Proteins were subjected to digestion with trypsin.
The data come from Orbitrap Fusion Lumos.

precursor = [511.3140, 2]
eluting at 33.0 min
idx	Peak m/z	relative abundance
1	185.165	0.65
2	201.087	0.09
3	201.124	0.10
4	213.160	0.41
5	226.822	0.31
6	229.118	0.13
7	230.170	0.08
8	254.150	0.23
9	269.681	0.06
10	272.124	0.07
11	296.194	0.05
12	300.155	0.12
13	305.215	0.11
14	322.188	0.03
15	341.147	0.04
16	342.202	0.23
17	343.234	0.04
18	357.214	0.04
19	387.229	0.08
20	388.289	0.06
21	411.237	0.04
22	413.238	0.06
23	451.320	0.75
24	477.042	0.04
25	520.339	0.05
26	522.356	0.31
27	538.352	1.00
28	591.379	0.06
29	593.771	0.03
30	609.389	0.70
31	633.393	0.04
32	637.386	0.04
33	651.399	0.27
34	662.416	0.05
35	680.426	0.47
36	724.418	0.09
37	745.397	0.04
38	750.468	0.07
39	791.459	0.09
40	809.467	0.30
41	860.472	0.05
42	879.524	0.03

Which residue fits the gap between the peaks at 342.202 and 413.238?
Observed 71.036, residue mass 71.037, matched to alanine (A).

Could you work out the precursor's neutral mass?
Subtract 1.00728 from the m/z and multiply the result by 2: 1020.613 Da.

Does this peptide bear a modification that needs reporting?
Yes, it bears a TMTpro tag on K7.

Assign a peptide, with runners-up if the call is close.
LVEAASK(tmtpro)
Estimated probability: 98%

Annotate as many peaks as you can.
a(2) = 185.165 | internal-EA = 201.087 | internal-VE-CO = 201.124 | b(2) = 213.160 | internal-VE = 229.118 | internal-EAA = 272.124 | internal-VEA = 300.155 | cleaved tag = 305.215 | b(3) = 342.202 | b(4) = 413.238 | y(1) = 451.320 | y(2)-H2O = 520.339 | y(2) = 538.352 | y(3)-H2O = 591.379 | y(3) = 609.389 | y(4)-H2O = 662.416 | y(4) = 680.426 | y(5)-H2O = 791.459 | y(5) = 809.467

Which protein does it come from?
Large ribosomal subunit protein uL24 (rplX, Q6MPB7), residues 66 to 72.